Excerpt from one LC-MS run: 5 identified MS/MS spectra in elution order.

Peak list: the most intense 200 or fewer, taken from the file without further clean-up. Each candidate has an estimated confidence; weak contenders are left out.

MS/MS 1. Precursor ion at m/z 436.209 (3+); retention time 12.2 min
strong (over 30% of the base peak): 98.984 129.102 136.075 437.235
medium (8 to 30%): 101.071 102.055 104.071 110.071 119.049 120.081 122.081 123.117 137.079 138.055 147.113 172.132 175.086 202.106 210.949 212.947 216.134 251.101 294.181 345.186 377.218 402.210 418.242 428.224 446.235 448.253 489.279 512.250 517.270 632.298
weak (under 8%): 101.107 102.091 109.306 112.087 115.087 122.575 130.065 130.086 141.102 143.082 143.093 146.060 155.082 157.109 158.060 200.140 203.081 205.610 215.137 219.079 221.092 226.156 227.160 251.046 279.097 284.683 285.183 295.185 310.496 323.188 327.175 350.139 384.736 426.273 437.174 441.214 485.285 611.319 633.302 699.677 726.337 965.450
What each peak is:
* 101.107 = imm K
* 112.087 = imm R-NH3
* 120.081 = imm F
* 129.102 = y1-H2O
* 130.086 = y1-NH3
* 136.075 = imm Y
* 137.079 = imm Y iso1
* 147.113 = y1
* 294.181 = y2
* 295.185 = y2 iso1
* 327.175 = b3-H2O
* 345.186 = b3
* 377.218 = y3-CH4SO
* 418.242 = a4
* 428.224 = b4-H2O
* 441.214 = y3
* 446.235 = b4
* 448.253 = y4-CH4SO
* 489.279 = a5
* 512.250 = y4
* 517.270 = b5
* 611.319 = y5-CH4SO
* 632.298 = b6
* 633.302 = b6 iso1
* 726.337 = y6-CH4SO
Peptide call: RTSTADYAM(ox)FK [0.99]
Protein match: Fibrinogen gamma chain (FGG, P02679); Protein positions: 282-292; Species: Homo sapiens

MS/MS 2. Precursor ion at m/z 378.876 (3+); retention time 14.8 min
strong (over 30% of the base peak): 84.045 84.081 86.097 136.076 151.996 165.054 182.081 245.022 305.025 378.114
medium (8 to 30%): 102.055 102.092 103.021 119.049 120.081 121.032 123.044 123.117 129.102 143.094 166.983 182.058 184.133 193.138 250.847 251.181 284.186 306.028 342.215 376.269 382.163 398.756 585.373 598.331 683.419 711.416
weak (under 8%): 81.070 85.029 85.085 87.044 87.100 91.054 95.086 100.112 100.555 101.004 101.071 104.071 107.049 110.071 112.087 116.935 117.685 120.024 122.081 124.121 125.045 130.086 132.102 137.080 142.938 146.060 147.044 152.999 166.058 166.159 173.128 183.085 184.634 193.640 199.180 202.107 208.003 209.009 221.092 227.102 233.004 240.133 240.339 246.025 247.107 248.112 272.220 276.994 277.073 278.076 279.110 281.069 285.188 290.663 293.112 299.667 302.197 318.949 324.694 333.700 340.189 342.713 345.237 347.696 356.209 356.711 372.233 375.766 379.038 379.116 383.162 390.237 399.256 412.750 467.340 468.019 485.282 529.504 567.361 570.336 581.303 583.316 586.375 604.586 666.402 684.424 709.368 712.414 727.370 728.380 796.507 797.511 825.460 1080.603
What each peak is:
* 84.045 = imm E-H2O
* 84.081 = imm K-NH3
* 85.085 = imm K-NH3 iso1
* 86.097 = imm L/I
* 87.100 = imm L/I iso1
* 102.055 = imm E
* 112.087 = imm R-NH3
* 136.076 = imm Y
* 137.080 = imm Y iso1
* 182.081 = y1
* 183.085 = y1 iso1
* 290.663 = b5-H2O++
* 293.112 = y2-H2O
* 299.667 = b5++
* 347.696 = b6-NH3++
* 356.209 = b6++
* 356.711 = b6++ iso1
* 372.233 = b3
* 412.750 = b7++
* 570.336 = a5
* 581.303 = b5-NH3
* 598.331 = b5
* 683.419 = a6
* 684.424 = a6 iso1
* 711.416 = b6
* 712.414 = b6 iso1
Peptide call: KSRPELLEY [0.99]
Protein match: E3 ubiquitin/ISG15 ligase TRIM25 (TRIM25, Q14258); Protein positions: 447-455; Species: Homo sapiens

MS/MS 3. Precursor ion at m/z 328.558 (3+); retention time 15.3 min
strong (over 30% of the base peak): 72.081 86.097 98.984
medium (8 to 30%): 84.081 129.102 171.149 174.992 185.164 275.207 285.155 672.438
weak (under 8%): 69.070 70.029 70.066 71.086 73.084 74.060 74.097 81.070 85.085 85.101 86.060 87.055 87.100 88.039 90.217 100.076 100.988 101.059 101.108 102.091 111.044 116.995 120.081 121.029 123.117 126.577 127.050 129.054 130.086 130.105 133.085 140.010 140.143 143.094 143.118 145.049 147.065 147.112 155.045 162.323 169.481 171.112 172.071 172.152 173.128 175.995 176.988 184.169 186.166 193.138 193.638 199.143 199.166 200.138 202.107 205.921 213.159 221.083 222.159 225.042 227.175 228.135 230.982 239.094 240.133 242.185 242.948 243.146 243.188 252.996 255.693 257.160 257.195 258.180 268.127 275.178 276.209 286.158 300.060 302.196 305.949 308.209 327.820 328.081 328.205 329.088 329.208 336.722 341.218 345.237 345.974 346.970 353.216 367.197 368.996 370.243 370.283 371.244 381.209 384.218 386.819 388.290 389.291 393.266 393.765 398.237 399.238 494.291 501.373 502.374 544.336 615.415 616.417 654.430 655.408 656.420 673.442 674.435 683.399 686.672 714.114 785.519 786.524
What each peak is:
* 72.081 = imm V
* 73.084 = imm V iso1
* 74.060 = y1++
* 84.081 = imm K-NH3
* 85.085 = imm K-NH3 iso1
* 86.097 = imm L/I
* 87.055 = imm N
* 87.100 = imm L/I iso1
* 101.108 = imm K
* 129.102 = y1-H2O
* 130.086 = y1-NH3
* 130.105 = y1-H2O iso1
* 143.118 = int LG-CO
* 147.112 = y1
* 171.112 = int LG
* 171.149 = a2
* 172.071 = int GN
* 172.152 = a2 iso1
* 185.164 = int VL-CO
* 186.166 = int VL-CO iso1
* 199.143 = b2
* 200.138 = int NI-CO
* 213.159 = int VL
* 227.175 = int II
* 228.135 = int NI
* 242.185 = int IK
* 243.188 = int IK iso1
* 257.195 = y2-H2O
* 258.180 = y2-NH3
* 275.207 = y2
* 276.209 = y2 iso1
* 285.155 = int LGN
* 286.158 = int LGN iso1
* 308.209 = y5++
* 336.722 = y6++
* 341.218 = int NII
* 388.290 = y3
* 389.291 = y3 iso1
* 393.266 = y7++
* 393.765 = y7++ iso1
* 398.237 = int LGNI
* 399.238 = int LGNI iso1
* 501.373 = y4
* 502.374 = y4 iso1
* 615.415 = y5
* 616.417 = y5 iso1
* 655.408 = y6-NH3
* 672.438 = y6
* 673.442 = y6 iso1
* 785.519 = y7
* 786.524 = y7 iso1
Peptide call: VVLGNIIKK [0.99]
Protein match: Voltage-gated potassium channel subunit beta-2 (KCNAB2, Q13303); Protein positions: 97-105; Species: Homo sapiens

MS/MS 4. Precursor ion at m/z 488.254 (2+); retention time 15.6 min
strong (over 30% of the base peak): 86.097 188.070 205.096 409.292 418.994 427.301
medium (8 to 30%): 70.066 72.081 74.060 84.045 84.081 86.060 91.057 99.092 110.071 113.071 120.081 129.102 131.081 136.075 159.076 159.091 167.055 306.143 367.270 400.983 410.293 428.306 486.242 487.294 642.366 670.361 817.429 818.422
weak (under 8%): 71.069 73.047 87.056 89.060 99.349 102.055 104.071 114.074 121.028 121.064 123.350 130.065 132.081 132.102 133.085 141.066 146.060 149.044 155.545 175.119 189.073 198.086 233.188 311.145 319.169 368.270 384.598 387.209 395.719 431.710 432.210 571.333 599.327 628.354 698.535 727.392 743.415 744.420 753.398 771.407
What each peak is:
* 74.060 = imm T
* 86.097 = imm L/I
* 87.056 = imm N
* 131.081 = a2
* 141.066 = b2-H2O
* 159.076 = b2
* 159.091 = imm W
* 198.086 = b3-H2O
* 205.096 = y1
* 306.143 = y2
* 486.242 = b5
* 571.333 = a6
* 599.327 = b6
* 628.354 = y5-H2O
* 642.366 = a7
* 670.361 = b7
* 743.415 = a8
* 744.420 = a8 iso1
* 753.398 = b8-H2O
* 771.407 = b8
* 817.429 = y7
Peptide call: GTGNRIATW [0.99]
Protein match: Prolyl 4-hydroxylase subunit alpha-1 (P4HA1, P13674); Protein positions: 445-453; Species: Homo sapiens

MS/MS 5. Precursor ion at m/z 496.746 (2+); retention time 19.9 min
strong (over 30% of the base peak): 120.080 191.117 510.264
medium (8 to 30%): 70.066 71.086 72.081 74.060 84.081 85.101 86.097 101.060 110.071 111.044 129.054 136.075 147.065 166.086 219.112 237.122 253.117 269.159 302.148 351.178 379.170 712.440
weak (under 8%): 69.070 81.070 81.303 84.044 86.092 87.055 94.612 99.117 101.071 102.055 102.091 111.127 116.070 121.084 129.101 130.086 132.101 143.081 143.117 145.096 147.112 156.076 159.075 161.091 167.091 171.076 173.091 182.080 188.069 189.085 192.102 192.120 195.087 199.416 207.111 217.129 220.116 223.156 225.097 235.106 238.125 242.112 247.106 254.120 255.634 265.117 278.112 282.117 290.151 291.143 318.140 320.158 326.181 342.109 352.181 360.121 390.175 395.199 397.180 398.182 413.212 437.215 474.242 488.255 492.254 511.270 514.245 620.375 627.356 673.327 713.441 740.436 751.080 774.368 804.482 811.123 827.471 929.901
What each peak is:
* 70.066 = imm P
* 74.060 = imm T
* 86.097 = imm L/I
* 110.071 = imm H
* 120.080 = imm F
* 121.084 = imm F iso1
* 132.101 = y1
* 136.075 = imm Y
* 145.096 = int AT-CO
* 167.091 = int GH-CO
* 173.091 = int AT
* 191.117 = a2
* 192.120 = a2 iso1
* 195.087 = int GH
* 207.111 = y4++
* 219.112 = b2
* 220.116 = b2 iso1
* 237.122 = int TY-CO
* 238.125 = int TY-CO iso1
* 242.112 = int PSG
* 247.106 = int TY-H2O
* 255.634 = y5++
* 265.117 = int TY
* 269.159 = y2
* 282.117 = int SGH
* 302.148 = b3-H2O
* 320.158 = b3
* 326.181 = y3
* 379.170 = int PSGH
* 395.199 = y4-H2O
* 413.212 = y4
* 492.254 = y5-H2O
* 510.264 = y5
* 511.270 = y5 iso1
* 673.327 = y6
* 774.368 = y7
Peptide call: FATYPSGHL [0.99]
Protein match: Aquaporin-3 (AQP3, Q92482); Protein positions: 147-155; Species: Homo sapiens

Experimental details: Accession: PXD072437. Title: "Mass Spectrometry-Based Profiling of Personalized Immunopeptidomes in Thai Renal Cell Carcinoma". Derived from Homo sapiens. Experimental condition: material: kidney tumour tissue; clinical group: renal cell carcinoma; extract: HLA class I immunopeptides (W6/32 immunoprecipitation); fraction: 2. Sample preparation did not include digestion with a protease. The experiment used Q Exactive HF as its mass spectrometer.